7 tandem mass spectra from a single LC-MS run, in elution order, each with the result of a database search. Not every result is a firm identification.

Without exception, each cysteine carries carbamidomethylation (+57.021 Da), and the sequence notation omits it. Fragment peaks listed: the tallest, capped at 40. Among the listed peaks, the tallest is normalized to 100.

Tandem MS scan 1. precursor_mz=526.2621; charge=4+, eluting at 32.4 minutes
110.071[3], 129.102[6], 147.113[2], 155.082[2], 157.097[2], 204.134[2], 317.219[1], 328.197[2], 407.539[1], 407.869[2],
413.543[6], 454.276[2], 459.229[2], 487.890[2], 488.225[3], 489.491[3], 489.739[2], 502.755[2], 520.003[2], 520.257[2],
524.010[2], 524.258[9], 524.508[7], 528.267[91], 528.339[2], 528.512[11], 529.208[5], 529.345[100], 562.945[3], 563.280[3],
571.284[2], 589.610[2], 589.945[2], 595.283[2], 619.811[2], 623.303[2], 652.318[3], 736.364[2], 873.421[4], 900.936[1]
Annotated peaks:
y1: 147.113
y2: 204.134
y3: 317.219
y4: 454.276
y10++: 502.755
y11++: 571.284
y12++: 619.811
y12+++: 413.543
y13+++: 459.229
y16+++: 562.945
y17++: 900.936
y1-H2O: 129.102
imm(H): 110.071
y16+++ 13C: 563.280
Proposed peptides:
- VAMNPVDHPHGGGNHQHIGK (90%)
Source protein: Large ribosomal subunit protein uL2B (RPL2B, P0CX46)

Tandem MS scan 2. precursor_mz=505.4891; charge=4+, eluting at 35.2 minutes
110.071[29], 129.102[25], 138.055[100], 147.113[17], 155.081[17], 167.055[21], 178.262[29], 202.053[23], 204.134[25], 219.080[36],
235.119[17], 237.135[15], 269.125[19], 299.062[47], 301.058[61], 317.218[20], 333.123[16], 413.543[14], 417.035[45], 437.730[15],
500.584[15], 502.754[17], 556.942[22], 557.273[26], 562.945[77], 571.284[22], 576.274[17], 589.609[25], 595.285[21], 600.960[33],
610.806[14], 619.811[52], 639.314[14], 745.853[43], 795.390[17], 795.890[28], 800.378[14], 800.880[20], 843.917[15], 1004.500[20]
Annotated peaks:
y1: 147.113
y2: 204.134
y3: 317.218
y10: 1004.500
y10++: 502.754
y11++: 571.284
y12++: 619.811
y12+++: 413.543
y14++: 745.853
y15++: 795.390
y16++: 843.917
y16+++: 562.945
y17+++: 600.960
b2: 219.080
b3: 333.123
y1-H2O: 129.102
b2-CH4SO: 155.081
b3-CH4SO: 269.125
internal HP: 235.119
imm(H): 110.071
y15++ 13C: 795.890
Proposed peptides:
- AM(ox)NPVDHPHGGGNHQHIGK (99%)
Source protein: Large ribosomal subunit protein uL2B (RPL2B, P0CX46)

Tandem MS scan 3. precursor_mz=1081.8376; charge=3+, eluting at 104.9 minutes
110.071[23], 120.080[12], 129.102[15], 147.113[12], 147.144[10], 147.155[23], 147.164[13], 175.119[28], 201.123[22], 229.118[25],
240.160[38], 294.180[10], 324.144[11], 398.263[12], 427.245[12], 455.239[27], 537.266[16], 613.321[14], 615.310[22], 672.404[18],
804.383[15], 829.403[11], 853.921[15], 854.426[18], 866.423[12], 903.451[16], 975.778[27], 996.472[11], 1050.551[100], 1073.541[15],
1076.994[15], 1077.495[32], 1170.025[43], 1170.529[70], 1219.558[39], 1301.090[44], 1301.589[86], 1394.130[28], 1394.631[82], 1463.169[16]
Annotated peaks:
y1: 175.119
y6: 672.404
y15++: 853.921
y19++: 1076.994
y21++: 1170.025
y22++: 1219.558
y23++: 1301.090
y24++: 1394.130
b4: 455.239
b6: 804.383
b7: 903.451
a4: 427.245
imm(H): 110.071
imm(F): 120.080
y15++ 13C: 854.426
y19++ 13C: 1077.495
y21++ 13C: 1170.529
y23++ 13C: 1301.589
y24++ 13C: 1394.631
Proposed peptides:
- AFVHWYVGEGMEEGEFTEAREDLAALER isolated at M+2 (90%)

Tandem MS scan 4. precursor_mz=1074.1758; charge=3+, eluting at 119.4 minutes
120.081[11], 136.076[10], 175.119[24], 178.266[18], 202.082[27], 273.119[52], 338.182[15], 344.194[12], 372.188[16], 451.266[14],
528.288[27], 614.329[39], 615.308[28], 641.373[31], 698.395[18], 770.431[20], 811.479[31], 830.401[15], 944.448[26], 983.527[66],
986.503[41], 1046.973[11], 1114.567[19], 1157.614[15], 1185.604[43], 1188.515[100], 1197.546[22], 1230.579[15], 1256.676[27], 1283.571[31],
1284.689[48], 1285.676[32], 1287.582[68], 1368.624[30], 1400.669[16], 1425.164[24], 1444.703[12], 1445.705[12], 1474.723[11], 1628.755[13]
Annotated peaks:
y1: 175.119
y5: 770.431
y7: 986.503
y9: 1230.579
y16++: 1046.973
y19++: 1197.546
y21++: 1283.571
y23++: 1368.624
y24++: 1425.164
b2: 202.082
b3: 273.119
b4: 372.188
a4: 344.194
imm(F): 120.081
imm(Y): 136.076
Proposed peptides:
- SNAVLGLGDMAVCFNNLVDEN(deam)TDYLYRR (65%)
- SNAVLGLGDMAVCFNN(deam)LVDENTDYLYRR (10%)
- SNAVLGLGDMAVCFN(deam)NLVDENTDYLYRR (10%)
Source protein: Condensin complex subunit 1 (YCS4, Q06156)

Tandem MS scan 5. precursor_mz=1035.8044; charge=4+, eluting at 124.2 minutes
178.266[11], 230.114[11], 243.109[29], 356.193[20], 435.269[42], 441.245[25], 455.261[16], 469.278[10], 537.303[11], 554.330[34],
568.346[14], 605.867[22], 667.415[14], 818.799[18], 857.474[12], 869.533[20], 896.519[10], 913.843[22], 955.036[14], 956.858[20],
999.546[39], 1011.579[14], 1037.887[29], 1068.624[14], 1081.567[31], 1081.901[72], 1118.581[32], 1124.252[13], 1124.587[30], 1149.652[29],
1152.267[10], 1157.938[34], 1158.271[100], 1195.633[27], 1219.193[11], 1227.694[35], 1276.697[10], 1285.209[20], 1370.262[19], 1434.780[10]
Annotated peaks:
y8: 869.533
y8++: 435.269
y11++: 605.867
y18++: 955.036
y19++: 1011.579
y21++: 1149.652
y23++: 1227.694
y23+++: 818.799
y24++: 1285.209
y26++: 1370.262
y26+++: 913.843
y27++: 1434.780
y27+++: 956.858
y29+++: 999.546
y30+++: 1037.887
y31+++: 1081.567
y32+++: 1124.252
y33+++: 1157.938
y34+++: 1195.633
b4: 441.245
b5: 554.330
b6: 667.415
b8: 896.519
y23-NH3++: 1219.193
y24-NH3++: 1276.697
b5-NH3: 537.303
b10-H2O: 1124.587
internal TQ: 230.114
internal NQ: 243.109
internal NQL: 356.193
internal VNQL: 455.261
internal NQLL: 469.278
y31+++ 13C: 1081.901
y33+++ 13C: 1158.271
Proposed peptides:
- VVNQLLTQMDGAEGLDGVYILAATSRPDLIDSALLRPGR isolated at M+2 (90%)
Source protein: Peroxisomal ATPase PEX1 (PEX1, P24004)

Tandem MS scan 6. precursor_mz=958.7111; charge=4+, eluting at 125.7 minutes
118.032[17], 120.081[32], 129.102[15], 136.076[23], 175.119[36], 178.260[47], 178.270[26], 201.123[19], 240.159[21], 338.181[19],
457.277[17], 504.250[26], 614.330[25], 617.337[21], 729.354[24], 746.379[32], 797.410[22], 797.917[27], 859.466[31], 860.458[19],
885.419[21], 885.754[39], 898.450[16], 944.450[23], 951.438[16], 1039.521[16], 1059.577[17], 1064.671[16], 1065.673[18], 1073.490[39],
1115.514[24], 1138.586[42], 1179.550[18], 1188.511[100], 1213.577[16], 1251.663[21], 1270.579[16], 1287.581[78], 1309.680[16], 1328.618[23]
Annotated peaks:
y1: 175.119
y2: 338.181
y4: 614.330
y5: 729.354
y7: 944.450
y8: 1073.490
y9: 1188.511
y10: 1287.581
b10: 1039.521
b11: 1138.586
b12: 1251.663
b16++: 797.410
b18++: 898.450
b9-NH3: 951.438
b12-H2O++: 617.337
imm(F): 120.081
imm(Y): 136.076
b16++ 13C: 797.917
Proposed peptides:
- SPDPTIRSNAVLGLGDMAVCFNNLVDENTDYLYR isolated at M+2 (90%)
Source protein: Condensin complex subunit 1 (YCS4, Q06156)

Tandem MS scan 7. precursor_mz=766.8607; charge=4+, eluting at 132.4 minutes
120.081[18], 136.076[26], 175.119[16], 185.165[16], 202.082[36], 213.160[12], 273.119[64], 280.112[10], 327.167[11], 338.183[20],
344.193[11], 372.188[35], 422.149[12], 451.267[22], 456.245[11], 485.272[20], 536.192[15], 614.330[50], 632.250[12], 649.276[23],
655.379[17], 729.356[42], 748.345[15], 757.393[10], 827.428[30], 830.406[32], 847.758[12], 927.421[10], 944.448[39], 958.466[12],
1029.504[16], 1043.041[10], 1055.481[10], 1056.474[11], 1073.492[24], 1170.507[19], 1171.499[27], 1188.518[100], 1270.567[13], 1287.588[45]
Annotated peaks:
y1: 175.119
y2: 338.183
y3: 451.267
y4: 614.330
y5: 729.356
y6: 830.406
y7: 944.448
y8: 1073.492
y9: 1188.518
y10: 1287.588
b2: 202.082
b3: 273.119
b4: 372.188
b5: 485.272
b7: 655.379
b9: 827.428
b10: 958.466
b11: 1029.504
y7-NH3: 927.421
y8-H2O: 1055.481
y8-NH3: 1056.474
y9-H2O: 1170.507
y9-NH3: 1171.499
a4: 344.193
internal VL-CO: 185.165
internal VL: 213.160
internal CFN: 422.149
internal CFNN: 536.192
imm(F): 120.081
imm(Y): 136.076
Proposed peptides:
- SNAVLGLGDMAVCFNNLVDENTDYLYR isolated at M+1 (98%)
Source protein: Condensin complex subunit 1 (YCS4, Q06156)

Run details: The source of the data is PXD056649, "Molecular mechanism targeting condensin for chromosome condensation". Sample source (organism): Saccharomyces cerevisiae. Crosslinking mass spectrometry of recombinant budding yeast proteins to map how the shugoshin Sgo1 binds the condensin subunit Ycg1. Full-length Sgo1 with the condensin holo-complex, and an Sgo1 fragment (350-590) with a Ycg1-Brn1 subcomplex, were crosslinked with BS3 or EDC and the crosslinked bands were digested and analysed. Purified proteins crosslinked with BS3 (or EDC/NHS), resolved by SDS-PAGE, bands reduced, alkylated, digested with GluC plus trypsin or trypsin only; EASY-Spray 50 cm C18 nanoLC, Orbitrap Fusion Lumos, high/high MS and MS2 in Orbitrap. Conditions of this sample: material: recombinant full-length Sgo1 with condensin holo-complex; treatment: BS3 crosslinking; extract: gel band, GluC then trypsin digest. The proteins underwent trypsin digestion. Instrument for these spectra: Orbitrap Fusion Lumos.